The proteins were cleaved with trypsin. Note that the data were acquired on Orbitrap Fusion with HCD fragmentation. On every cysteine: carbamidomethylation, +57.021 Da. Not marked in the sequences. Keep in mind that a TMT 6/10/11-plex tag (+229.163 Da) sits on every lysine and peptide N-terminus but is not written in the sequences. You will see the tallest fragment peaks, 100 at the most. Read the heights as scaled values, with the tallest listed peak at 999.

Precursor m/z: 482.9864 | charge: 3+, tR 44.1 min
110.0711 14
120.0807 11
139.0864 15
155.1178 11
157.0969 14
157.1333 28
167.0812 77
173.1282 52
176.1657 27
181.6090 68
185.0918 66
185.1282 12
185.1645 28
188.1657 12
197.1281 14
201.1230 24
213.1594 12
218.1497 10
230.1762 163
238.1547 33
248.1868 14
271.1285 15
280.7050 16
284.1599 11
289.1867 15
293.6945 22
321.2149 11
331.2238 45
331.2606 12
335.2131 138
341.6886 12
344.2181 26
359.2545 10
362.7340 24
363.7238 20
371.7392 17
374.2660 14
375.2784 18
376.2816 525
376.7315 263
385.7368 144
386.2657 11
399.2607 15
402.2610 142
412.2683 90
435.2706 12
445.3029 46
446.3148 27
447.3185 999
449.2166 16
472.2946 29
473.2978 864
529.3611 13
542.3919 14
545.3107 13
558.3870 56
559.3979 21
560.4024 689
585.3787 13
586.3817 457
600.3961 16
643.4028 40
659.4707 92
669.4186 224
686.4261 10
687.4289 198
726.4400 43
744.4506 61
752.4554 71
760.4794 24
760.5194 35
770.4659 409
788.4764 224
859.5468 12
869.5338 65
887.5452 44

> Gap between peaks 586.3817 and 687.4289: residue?
Spacing 101.0472 -> threonine (T), residue mass 101.0477.

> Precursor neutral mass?
1445.937 Da, obtained as 3 × (m/z − 1.00728).

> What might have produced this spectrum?
TAAITTVLAK
Match confidence: very high

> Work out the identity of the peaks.
* 376.2816 = y1
* 447.3185 = y2
* 560.4024 = y3
* 280.7050 = y3++
* 659.4707 = y4
* 760.5194 = y5
* 331.2238 = b1
* 402.2610 = b2
* 473.2978 = b3
* 586.3817 = b4
* 687.4289 = b5
* 788.4764 = b6
* 887.5452 = b7
* 359.2545 = y1-NH3
* 542.3919 = y3-H2O
* 669.4186 = b5-H2O
* 770.4659 = b6-H2O
* 869.5338 = b7-H2O
* 374.2660 = a2
* 445.3029 = a3
* 558.3870 = a4
* 760.4794 = a6
* 157.1333 = internal AI-CO
* 185.1282 = internal AI

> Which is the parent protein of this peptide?
Elongation factor Tu (tufA, P0A6N3), residues 29 to 38.

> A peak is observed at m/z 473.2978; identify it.
m/z 473.2978, ion b3, the first 3 residues (TAA), charge 1+.

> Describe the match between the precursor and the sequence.
Theoretical m/z 482.9814; mass error +10.4 ppm.